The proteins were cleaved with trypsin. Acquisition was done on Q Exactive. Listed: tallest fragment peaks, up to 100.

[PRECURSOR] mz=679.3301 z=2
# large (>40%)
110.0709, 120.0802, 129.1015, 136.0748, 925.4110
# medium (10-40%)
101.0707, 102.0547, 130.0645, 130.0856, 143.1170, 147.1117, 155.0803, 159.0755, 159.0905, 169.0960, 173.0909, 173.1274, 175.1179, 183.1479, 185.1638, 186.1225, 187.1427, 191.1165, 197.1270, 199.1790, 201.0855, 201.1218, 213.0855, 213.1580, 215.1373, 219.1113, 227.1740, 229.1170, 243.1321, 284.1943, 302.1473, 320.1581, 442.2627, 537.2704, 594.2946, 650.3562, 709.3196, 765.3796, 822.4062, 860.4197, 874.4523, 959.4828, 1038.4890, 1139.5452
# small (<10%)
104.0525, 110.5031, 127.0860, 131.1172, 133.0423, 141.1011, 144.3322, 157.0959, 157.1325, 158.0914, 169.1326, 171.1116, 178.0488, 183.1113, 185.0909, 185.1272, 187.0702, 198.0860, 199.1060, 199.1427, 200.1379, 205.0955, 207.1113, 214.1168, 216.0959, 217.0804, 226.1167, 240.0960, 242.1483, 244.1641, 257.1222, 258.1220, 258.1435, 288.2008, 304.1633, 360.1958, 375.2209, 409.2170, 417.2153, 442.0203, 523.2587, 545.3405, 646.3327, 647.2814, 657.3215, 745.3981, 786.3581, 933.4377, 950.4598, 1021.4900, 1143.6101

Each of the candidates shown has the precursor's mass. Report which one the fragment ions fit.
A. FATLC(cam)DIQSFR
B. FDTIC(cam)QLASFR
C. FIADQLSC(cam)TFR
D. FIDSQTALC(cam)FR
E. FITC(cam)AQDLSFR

FATLC(cam)DIQSFR, listed as A. For the b and y ions, the match counts are 10 for A, 2 for B, 1 for C, 1 for D and 3 for E.

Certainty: 99%
Ion assignments:
y1: 175.1179
y3: 409.2170
y4: 537.2704
y5: 650.3562
y6: 765.3796
y7: 925.4110
y8: 1038.4890
y9: 1139.5452
b2: 219.1113
b3: 320.1581
y1-NH3: 158.0914
b3-H2O: 302.1473
a2: 191.1165
immonium Q: 101.0707
immonium F: 120.0802
immonium C(cam): 133.0423